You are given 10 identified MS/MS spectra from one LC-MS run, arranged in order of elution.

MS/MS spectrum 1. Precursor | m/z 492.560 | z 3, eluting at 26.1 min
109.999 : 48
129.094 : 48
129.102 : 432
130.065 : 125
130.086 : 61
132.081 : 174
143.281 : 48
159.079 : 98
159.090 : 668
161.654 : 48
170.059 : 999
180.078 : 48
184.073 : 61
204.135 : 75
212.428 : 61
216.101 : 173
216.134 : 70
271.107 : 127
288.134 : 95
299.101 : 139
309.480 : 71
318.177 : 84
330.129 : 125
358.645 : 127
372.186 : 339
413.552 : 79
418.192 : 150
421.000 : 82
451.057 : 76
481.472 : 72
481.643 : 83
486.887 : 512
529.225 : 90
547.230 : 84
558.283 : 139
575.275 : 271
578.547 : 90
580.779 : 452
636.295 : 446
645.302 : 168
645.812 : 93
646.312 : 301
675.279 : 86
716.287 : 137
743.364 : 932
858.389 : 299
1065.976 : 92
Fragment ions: 743.364 y7 | 159.090 W immonium | 486.887 precursor-NH3³⁺ | 580.779 y11²⁺ | 636.295 y12-H2O²⁺ | 129.102 y1-H2O | 372.186 y7²⁺ | 646.312 y6 | 858.389 y8 | 575.275 y5 | 645.302 y12²⁺ | 418.192 SSKD internal | 716.287 b6-NH3 | 358.645 b6-NH3²⁺ | 288.134 a2 | 318.177 y3 | 204.135 y2 | 216.134 SK internal | 130.086 y1-NH3
Possible sequences:
1) WESSKDPAEQNGK (prob. 99%)
Calculated mass: 1474.6688 Da
From protein: Eukaryotic translation initiation factor 4 gamma 3 (EIF4G3, O43432)
Observed mass: 1474.658 Da

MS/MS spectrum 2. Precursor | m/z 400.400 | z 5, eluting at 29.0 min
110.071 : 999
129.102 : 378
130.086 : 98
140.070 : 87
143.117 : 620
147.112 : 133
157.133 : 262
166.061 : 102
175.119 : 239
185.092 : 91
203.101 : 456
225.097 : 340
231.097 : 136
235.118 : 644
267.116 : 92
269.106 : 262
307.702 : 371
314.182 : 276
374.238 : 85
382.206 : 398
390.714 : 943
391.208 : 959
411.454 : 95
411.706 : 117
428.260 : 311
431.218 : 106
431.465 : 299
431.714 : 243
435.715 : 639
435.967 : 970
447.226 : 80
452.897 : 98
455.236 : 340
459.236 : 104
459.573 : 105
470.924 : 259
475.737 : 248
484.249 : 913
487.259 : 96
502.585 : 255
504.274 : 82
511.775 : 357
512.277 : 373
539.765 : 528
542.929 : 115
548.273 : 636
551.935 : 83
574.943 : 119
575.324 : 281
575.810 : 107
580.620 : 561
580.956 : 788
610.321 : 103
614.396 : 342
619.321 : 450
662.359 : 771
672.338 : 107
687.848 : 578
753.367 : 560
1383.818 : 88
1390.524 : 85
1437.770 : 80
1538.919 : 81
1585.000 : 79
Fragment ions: 110.071 H immonium | 390.714 y6²⁺ | 580.956 y14³⁺ iso1 | 548.273 y13³⁺ | 687.848 y11²⁺ | 580.620 y14³⁺ | 753.367 y12²⁺ | 619.321 y10²⁺ | 382.206 y6-NH3²⁺ | 512.277 y8²⁺ iso1 | 511.775 y8²⁺ | 455.236 y7²⁺ | 502.585 y12³⁺ | 175.119 y1 | 575.810 y9²⁺ | 610.321 y10-H2O²⁺ | 487.259 y4
Possible sequences:
1) SGLPHMHSQLEHRPSQR selected as M+1 (prob. 90%)
Calculated mass: 1995.9810 Da
From protein: Eukaryotic translation initiation factor 4E transporter (EIF4ENIF1, Q9NRA8)
Observed mass: 1996.964 Da (M+1 peak)

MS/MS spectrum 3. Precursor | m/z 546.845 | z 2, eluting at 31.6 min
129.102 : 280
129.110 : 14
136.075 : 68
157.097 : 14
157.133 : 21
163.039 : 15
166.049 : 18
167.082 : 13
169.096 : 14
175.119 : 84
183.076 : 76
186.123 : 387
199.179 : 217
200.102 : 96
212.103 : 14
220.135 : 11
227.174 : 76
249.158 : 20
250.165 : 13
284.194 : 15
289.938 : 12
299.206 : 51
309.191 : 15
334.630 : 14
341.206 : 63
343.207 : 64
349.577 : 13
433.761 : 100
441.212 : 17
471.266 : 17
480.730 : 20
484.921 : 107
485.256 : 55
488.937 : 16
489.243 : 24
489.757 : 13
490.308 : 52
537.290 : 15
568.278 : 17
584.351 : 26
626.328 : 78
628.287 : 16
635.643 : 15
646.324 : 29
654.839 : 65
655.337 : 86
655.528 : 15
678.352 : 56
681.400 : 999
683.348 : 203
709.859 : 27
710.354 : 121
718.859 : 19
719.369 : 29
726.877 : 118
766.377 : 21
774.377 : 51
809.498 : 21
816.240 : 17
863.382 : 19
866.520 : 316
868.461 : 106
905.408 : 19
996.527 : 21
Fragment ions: 681.400 y6 | 186.123 GK internal | 866.520 y8 | 199.179 a2 | 433.761 y8²⁺ | 175.119 y1 | 227.174 b2 | 343.207 y3 | 341.206 y6²⁺ | 490.308 y9²⁺ | 299.206 IGK internal | 584.351 y5 | 809.498 y7 | 471.266 y4 | 284.194 b3 | 169.096 PA internal
Possible sequences:
1) LIGKPLQPAR (prob. 99%)
Calculated mass: 1091.6815 Da
From protein: Uncharacterized protein C8orf88 (C8orf88, P0DMB2)
Observed mass: 1091.675 Da

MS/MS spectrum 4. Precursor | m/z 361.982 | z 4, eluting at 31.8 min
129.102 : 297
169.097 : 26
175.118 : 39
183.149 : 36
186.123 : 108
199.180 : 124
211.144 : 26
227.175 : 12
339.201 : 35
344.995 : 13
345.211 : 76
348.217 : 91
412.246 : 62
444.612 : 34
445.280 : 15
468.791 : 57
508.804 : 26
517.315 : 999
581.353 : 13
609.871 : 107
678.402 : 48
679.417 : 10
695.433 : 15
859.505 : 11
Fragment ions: 517.315 y9²⁺ | 199.180 a2 | 186.123 y3²⁺ | 609.871 y11²⁺ | 348.217 y6²⁺ | 345.211 y9³⁺ | 412.246 y7²⁺ | 468.791 y8²⁺ | 678.402 y6-NH3 | 175.118 y1 | 183.149 PL-CO internal | 339.201 PLQ internal | 444.612 y12³⁺ | 169.097 PA internal | 508.804 y9-NH3²⁺ | 211.144 PL internal | 695.433 y6 | 227.175 b2
Possible sequences:
1) LIGKPLQPARPVR (prob. 99%)
Calculated mass: 1443.9038 Da
From protein: Uncharacterized protein C8orf88 (C8orf88, P0DMB2)
Observed mass: 1443.899 Da

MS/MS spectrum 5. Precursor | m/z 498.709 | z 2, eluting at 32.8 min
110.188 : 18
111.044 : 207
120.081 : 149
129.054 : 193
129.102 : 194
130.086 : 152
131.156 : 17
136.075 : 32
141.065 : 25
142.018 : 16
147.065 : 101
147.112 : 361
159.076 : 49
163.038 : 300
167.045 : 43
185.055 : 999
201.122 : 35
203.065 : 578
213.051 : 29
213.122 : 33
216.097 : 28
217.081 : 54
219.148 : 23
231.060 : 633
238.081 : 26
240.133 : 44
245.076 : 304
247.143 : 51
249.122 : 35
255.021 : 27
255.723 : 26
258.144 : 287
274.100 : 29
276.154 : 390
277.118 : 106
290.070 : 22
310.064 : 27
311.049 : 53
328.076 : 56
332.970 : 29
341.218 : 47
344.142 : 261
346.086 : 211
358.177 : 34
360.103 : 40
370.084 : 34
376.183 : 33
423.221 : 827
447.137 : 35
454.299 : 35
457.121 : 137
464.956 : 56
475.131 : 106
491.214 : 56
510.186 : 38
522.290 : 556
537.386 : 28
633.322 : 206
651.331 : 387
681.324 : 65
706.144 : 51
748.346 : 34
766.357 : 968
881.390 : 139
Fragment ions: 766.357 y6 | 423.221 y3 | 231.060 b2 | 203.065 a2 | 522.290 y4 | 276.154 y2 | 651.331 y5 | 147.112 y1 | 245.076 DE internal | 258.144 y2-H2O | 344.142 DEV internal | 346.086 b3 | 633.322 y5-H2O | 129.102 y1-H2O | 130.086 y1-NH3 | 120.081 F immonium | 881.390 y7 | 457.121 b4-H2O | 277.118 FE internal | 475.131 b4 | 328.076 b3-H2O | 491.214 DEVF internal | 217.081 DE-CO internal | 247.143 VF internal | 360.103 DDE internal | 249.122 FE-CO internal | 748.346 y6-H2O | 358.177 EVF-H2O internal | 376.183 EVF internal | 213.051 b2-H2O | 219.148 VF-CO internal
Possible sequences:
1) DDDEVFEK (prob. 99%)
Calculated mass: 995.4084 Da
From protein: Eukaryotic translation initiation factor 4 gamma 1 (EIF4G1, Q04637)
Observed mass: 995.403 Da

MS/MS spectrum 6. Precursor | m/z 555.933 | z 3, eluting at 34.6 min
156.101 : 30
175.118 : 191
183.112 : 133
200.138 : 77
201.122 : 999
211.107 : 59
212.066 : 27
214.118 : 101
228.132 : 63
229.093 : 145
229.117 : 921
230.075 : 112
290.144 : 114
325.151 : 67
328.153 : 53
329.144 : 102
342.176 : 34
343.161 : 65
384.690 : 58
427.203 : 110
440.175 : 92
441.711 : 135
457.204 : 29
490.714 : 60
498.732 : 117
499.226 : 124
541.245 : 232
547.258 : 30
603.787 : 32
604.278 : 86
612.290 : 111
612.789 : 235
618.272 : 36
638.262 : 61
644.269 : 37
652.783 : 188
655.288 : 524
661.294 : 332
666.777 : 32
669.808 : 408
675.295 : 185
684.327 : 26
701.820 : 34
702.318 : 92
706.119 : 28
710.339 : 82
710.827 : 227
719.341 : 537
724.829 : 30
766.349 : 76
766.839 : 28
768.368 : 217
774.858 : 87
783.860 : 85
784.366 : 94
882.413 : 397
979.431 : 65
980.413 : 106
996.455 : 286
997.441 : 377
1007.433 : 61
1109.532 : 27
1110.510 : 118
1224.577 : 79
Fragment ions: 201.122 a2 | 229.117 b2 | 719.341 y12²⁺ | 655.288 y5 | 669.808 y11²⁺ | 882.413 y7 | 997.441 y8 | 661.294 y11-NH3²⁺ | 612.789 y10²⁺ | 541.245 y4 | 710.827 y12-NH3²⁺ | 768.368 y6 | 175.118 y1 | 229.093 NN internal | 441.711 y7²⁺ | 499.226 y8²⁺ | 290.144 y2 | 230.075 N(deam)N internal | 427.203 y3 | 980.413 y8-NH3 | 214.118 VN internal | 784.366 y13²⁺ iso1 | 774.858 y13-H2O²⁺ | 604.278 y10-NH3²⁺ | 783.860 y13²⁺ | 710.339 y12-H2O²⁺ | 1224.577 y10 | 200.138 NL-CO internal | 325.151 EVN-H2O internal | 979.431 y8-H2O | 343.161 EVN internal | 228.132 NL internal | 638.262 y5-NH3 | 490.714 y8-NH3²⁺ | 211.107 b2-H2O | 384.690 y6²⁺ | 342.176 NNL internal | 603.787 y10-H2O²⁺ | 547.258 y9-NH3²⁺ | 457.204 EVNN internal
Possible sequences:
1) VEVNNLN(deam)NLNNHDR (prob. 90%)
2) VEVNN(deam)LNNLNNHDR (prob. 5%)
The peaks do not settle the modification site.
Calculated mass: 1664.7867 Da
From protein: Eukaryotic translation initiation factor 4E-binding protein 2 (EIF4EBP2, Q13542)
Observed mass: 1664.777 Da

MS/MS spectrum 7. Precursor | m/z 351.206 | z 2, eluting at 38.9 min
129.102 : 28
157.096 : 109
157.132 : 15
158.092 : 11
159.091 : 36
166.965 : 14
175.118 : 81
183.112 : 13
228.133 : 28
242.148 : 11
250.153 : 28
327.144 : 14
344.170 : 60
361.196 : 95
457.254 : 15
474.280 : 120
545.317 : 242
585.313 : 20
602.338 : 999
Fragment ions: 602.338 y5 | 545.317 y4 | 474.280 y3 | 157.096 b2 | 361.196 y2 | 175.118 y1 | 344.170 y2-NH3 | 159.091 W immonium | 129.102 a2 | 228.133 b3 | 585.313 y5-NH3 | 457.254 y3-NH3 | 158.092 y1-NH3 | 242.148 GAL internal
Possible sequences:
1) VGALWR (prob. 99%)
Calculated mass: 700.4020 Da
From protein: Eukaryotic translation initiation factor 4 gamma 3 (EIF4G3, O43432)
Observed mass: 700.397 Da

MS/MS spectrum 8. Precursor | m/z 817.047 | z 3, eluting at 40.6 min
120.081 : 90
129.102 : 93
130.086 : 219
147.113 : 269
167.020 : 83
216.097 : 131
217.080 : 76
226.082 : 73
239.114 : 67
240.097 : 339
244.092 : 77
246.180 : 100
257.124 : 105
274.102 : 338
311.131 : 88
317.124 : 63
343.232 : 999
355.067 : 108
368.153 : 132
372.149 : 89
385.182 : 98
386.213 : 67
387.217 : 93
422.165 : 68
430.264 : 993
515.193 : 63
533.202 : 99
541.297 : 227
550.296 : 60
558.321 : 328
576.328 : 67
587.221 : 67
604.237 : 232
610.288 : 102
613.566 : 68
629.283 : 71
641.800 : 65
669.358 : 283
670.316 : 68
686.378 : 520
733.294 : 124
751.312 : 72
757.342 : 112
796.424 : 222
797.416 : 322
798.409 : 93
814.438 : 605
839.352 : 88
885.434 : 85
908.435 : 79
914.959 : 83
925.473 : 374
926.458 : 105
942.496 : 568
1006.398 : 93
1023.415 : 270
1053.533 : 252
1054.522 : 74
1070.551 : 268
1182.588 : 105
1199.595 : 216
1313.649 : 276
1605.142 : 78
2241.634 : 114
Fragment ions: 343.232 y3 | 430.264 y4 | 814.438 y7 | 942.496 y8 | 686.378 y6 | 925.473 y8-NH3 | 274.102 b3 | 558.321 y5 | 797.416 y7-NH3 | 669.358 y6-NH3 | 1313.649 y11 | 1023.415 b10 | 147.113 y1 | 1070.551 y9 | 1053.533 y9-NH3 | 604.237 b6 | 541.297 y5-NH3 | 796.424 y7-H2O | 130.086 y1-NH3 | 1199.595 y10 | 216.097 SQ internal | 733.294 b7-H2O | 257.124 QQ internal | 246.180 y2 | 533.202 b5 | 385.182 QQQ internal | 129.102 y1-H2O | 1006.398 b10-NH3 | 120.081 F immonium | 372.149 NEQ internal | 244.092 NE internal | 217.080 b2 | 226.082 NE-H2O internal | 317.124 GMQ internal | 515.193 b5-H2O
Possible sequences:
1) TN(deam)GMQAFSQGLNEQQQQQSPVK (prob. 98%)
Calculated mass: 2448.1340 Da
From protein: Uncharacterized protein C8orf88 (C8orf88, P0DMB2)
Observed mass: 2448.119 Da

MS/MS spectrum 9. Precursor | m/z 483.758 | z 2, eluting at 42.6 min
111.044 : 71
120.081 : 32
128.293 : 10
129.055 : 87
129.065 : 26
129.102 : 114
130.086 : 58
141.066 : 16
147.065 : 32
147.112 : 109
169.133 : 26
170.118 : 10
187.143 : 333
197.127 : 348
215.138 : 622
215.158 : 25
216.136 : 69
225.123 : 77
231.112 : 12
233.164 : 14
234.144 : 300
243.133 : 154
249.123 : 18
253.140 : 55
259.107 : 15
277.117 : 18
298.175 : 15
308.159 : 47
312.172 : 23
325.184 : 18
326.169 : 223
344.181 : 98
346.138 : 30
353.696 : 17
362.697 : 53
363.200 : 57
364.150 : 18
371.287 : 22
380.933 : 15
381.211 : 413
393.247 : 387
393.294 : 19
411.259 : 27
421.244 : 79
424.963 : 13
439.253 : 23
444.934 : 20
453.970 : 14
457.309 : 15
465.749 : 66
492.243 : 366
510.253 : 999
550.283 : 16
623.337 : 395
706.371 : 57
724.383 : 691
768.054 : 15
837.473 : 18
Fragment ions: 510.253 y4 | 724.383 y6 | 215.138 a2 | 381.211 y3 | 623.337 y5 | 492.243 y4-H2O | 234.144 y2 | 326.169 b3-H2O | 243.133 b2 | 129.102 y1-H2O | 147.112 y1 | 344.181 b3 | 225.123 b2-H2O | 216.136 y2-H2O | 130.086 y1-NH3 | 363.200 y3-H2O | 706.371 y6-H2O | 362.697 y6²⁺ | 120.081 F immonium | 346.138 EFS-H2O internal | 312.172 y5²⁺ | 439.253 b4-H2O | 364.150 EFS internal | 837.473 y7 | 249.123 EF-CO internal | 277.117 EF internal | 259.107 EF-H2O internal
Possible sequences:
1) ELTIEFSK (prob. 99%)
Calculated mass: 965.5070 Da
From protein: Eukaryotic translation initiation factor 4 gamma 3 (EIF4G3, O43432)
Observed mass: 965.501 Da

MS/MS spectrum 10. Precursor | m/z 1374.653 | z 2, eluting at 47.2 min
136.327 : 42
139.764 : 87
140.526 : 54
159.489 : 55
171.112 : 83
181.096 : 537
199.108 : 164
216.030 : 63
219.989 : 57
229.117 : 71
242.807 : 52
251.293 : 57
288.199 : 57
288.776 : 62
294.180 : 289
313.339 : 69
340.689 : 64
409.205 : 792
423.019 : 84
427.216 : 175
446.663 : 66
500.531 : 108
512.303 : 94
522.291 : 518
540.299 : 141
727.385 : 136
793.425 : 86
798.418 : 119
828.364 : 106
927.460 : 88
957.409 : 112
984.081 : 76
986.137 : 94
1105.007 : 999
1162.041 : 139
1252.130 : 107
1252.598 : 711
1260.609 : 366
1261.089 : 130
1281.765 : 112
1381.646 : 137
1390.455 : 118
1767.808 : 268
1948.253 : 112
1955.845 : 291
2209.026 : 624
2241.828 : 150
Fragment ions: 1105.007 y21²⁺ | 409.205 b4-H2O | 1252.598 y11 | 2209.026 y21 | 181.096 PT-H2O internal | 522.291 b5-H2O | 1260.609 y24²⁺ | 1955.845 y18 | 1767.808 y16 | 427.216 b4 | 199.108 PT internal | 540.299 b5 | 1381.646 y12 | 727.385 y6 | 798.418 y7 | 512.303 y4 | 927.460 y8 | 171.112 PT-CO internal | 229.117 b2 | 288.199 y2
Possible sequences:
1) DLPTIPGVTSPSSDEPPMEASQSHLR (prob. 90%)
Calculated mass: 2747.3072 Da
From protein: Eukaryotic translation initiation factor 4E-binding protein 1 (EIF4EBP1, Q13541)
Observed mass: 2747.291 Da

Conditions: The biological material was derived from Homo sapiens. Enzyme: trypsin. The fragmentation method was HCD.